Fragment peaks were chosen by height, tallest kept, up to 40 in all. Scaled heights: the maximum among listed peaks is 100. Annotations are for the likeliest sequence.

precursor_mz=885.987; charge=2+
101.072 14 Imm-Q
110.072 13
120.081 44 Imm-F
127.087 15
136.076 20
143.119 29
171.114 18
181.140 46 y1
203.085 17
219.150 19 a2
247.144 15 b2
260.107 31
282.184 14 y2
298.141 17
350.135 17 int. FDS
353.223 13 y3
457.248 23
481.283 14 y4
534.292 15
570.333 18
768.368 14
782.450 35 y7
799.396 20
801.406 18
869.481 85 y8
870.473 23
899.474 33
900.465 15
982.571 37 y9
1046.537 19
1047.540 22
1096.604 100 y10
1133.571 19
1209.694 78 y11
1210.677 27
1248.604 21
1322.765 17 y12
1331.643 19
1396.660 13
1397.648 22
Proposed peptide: VFDSLLNLSSTLQATR[+6.0201], probability 0.99
Monoisotopic mass: 1769.9619 Da
Matched intensity: 52%
Bonds covered: 11 of 15
Residues the ladder does not order: V1-F2, D3-S4, S10-L12

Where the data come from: Taxonomy: Homo sapiens. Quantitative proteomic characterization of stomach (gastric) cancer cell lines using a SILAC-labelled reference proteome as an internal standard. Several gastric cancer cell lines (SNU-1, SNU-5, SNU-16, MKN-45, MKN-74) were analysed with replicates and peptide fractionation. Recorded for this sample: strain: SNU-1; material: cells; health: stomach cancer; fraction: fraction 7. The peptides result from digestion with trypsin. How were the spectra acquired? On Q Exactive, using HCD.